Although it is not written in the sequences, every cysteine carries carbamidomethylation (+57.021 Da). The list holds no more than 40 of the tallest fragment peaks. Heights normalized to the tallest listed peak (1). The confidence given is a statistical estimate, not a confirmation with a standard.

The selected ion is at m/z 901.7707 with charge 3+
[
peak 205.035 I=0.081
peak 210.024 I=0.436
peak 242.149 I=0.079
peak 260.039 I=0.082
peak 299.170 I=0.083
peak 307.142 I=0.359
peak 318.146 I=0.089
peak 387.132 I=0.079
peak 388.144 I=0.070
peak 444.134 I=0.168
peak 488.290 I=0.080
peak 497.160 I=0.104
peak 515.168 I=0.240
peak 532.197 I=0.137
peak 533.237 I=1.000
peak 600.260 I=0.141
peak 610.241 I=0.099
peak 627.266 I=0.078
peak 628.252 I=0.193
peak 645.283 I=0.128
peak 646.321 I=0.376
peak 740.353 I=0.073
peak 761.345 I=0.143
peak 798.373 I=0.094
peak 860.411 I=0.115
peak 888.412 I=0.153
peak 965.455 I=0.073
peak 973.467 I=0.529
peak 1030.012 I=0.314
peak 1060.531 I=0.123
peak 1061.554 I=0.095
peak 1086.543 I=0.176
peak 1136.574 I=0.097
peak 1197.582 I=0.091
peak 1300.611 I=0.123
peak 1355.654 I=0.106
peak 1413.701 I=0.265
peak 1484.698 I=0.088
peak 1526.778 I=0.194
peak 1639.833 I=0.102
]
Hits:
1) GSSDNALIGLYQEGTHTVVDIPECK, 99%
Formula: C115H183N31O42S
Calculated monoisotopic mass: 2702.2858 Da
Cleavages seen: 13 of 24
Order taken from the database: G1-A6, G9-L10, Y11-Q12, G14-T15, T17-V18, P22-E23, C24-K25
Identified fragments: int(NAL) at 299.170, y2 at 307.142, int(PEC) at 387.132, int(SDNA) at 388.144, b5-NH3 at 444.134, b6-NH3 at 515.168, b6 at 532.197, y4 at 533.237, b7-H2O at 627.266, b7-NH3 at 628.252, b7 at 645.283, y5 at 646.321, b8-H2O at 740.353, y6 at 761.345, y7 at 860.411, y15²⁺ at 888.412, y17²⁺ at 973.467, y18²⁺ at 1030.012, y9 at 1060.531, y19²⁺ at 1086.543, y10 at 1197.582, y12 at 1355.654, y13 at 1484.698

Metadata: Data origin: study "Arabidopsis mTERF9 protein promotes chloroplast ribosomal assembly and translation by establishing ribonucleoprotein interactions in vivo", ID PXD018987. The specimen is from Arabidopsis thaliana. Analysis was carried out on Q Exactive.